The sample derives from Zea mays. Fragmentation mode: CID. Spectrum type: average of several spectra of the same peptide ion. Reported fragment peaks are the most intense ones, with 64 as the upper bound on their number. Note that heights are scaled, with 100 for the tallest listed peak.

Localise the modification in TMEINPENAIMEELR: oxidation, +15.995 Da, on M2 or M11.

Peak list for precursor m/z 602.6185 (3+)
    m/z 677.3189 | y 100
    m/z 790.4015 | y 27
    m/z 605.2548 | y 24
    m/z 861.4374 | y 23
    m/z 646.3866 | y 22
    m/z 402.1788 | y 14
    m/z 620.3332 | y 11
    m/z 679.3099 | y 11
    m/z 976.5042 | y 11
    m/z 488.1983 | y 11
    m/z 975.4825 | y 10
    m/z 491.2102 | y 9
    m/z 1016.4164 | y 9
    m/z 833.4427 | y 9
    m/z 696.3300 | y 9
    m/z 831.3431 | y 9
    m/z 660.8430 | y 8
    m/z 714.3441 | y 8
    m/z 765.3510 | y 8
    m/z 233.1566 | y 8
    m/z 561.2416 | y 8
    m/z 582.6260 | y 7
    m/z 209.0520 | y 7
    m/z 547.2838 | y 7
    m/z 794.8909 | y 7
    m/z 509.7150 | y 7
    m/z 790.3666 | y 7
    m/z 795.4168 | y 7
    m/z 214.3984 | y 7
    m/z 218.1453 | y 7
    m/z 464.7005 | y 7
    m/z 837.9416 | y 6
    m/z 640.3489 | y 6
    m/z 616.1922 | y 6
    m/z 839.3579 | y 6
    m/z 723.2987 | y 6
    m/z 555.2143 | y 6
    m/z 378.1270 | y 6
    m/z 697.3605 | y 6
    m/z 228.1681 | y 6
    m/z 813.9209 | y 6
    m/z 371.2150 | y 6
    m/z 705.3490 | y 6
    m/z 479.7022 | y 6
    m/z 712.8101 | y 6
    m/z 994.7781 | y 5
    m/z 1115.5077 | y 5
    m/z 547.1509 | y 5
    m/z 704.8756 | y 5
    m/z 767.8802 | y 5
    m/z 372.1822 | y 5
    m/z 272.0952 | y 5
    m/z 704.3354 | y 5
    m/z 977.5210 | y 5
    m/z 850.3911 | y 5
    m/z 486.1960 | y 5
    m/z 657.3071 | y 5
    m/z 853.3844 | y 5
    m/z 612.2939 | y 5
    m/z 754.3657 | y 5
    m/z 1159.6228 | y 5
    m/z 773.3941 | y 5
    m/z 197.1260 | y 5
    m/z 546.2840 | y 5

Position of the modification: M2. Written out: TM(+15.99)EINPENAIMEELR. A fit to b5 at 605.2548, y5 at 677.3189 and y6 at 790.4015 is obtained with M2 and not with M11.

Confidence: 0.99
Annotation:
546.2840 y4
677.3189 y5
790.4015 y6
861.4374 y7
975.4825 y8
378.1270 b3
491.2102 b4
605.2548 b5
831.3431 b7
1016.4164 b9